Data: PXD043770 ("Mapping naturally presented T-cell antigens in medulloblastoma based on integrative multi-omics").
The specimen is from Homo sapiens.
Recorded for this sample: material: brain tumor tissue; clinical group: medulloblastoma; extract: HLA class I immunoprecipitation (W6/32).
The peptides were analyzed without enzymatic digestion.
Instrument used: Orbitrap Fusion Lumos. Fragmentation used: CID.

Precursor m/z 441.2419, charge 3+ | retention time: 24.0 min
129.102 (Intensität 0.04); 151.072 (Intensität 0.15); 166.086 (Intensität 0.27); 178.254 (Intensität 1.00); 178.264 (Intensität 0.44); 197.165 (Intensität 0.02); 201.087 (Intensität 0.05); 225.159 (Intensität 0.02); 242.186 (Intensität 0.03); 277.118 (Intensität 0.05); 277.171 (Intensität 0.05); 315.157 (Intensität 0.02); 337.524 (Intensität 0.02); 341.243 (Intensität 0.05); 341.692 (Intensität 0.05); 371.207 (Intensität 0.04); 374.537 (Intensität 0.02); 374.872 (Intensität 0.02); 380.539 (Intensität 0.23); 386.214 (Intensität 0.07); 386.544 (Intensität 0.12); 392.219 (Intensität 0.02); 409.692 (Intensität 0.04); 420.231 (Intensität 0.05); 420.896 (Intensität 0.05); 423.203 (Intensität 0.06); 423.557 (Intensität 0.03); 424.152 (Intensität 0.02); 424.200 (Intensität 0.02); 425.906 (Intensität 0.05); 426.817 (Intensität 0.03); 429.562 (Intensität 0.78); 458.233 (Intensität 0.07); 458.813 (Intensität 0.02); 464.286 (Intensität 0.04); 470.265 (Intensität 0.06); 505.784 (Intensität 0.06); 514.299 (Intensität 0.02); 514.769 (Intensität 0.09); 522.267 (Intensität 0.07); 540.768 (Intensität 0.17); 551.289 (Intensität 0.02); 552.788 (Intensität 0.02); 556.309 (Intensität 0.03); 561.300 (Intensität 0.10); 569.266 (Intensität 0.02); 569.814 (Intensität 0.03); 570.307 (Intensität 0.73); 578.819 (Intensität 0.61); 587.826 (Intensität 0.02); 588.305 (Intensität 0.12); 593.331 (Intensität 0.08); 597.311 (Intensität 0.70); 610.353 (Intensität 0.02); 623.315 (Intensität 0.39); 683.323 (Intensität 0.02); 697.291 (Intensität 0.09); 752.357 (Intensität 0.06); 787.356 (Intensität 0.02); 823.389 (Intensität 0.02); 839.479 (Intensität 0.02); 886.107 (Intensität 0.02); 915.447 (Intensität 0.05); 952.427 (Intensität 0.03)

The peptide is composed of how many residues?
It has 11 residues.

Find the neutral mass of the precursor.
First m/z − 1.00728, then × 3: 1320.704 Da.

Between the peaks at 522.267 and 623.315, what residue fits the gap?
The gap amounts to 101.048; the matching residue is threonine (T) at residue mass 101.048.

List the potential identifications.
KLKEAETRAEF
Probability correct: 99%
Runners-up: none found

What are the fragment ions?
570.307 b10-NH3++
597.311 y10++
578.819 b10++
623.315 y5+
166.086 y1+
540.768 y9++
588.305 y10-H2O++
522.267 y4+
458.233 internal AETR
470.265 b8-NH3++
505.784 b9-NH3++
752.357 y6+
341.692 b6-NH3++
277.171 b5-NH3++
277.118 y2-H2O+
201.087 internal EA
242.186 b2+
569.814 b10-H2O++
225.159 b2-NH3+
392.219 b7-NH3++
823.389 y7+
514.299 b9++

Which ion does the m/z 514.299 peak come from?
m/z: 514.299 | Ion: b9++ | Description: the first 9 residues (KLKEAETRA), charge 2+

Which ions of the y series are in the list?
y1, y4, y5, y6, y7, y9 and y10.

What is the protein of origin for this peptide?
Tropomyosin beta chain (TPM2, P07951), residues 231 to 241 (other genes whose proteins hold it: 3).

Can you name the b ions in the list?
b2, b9 and b10.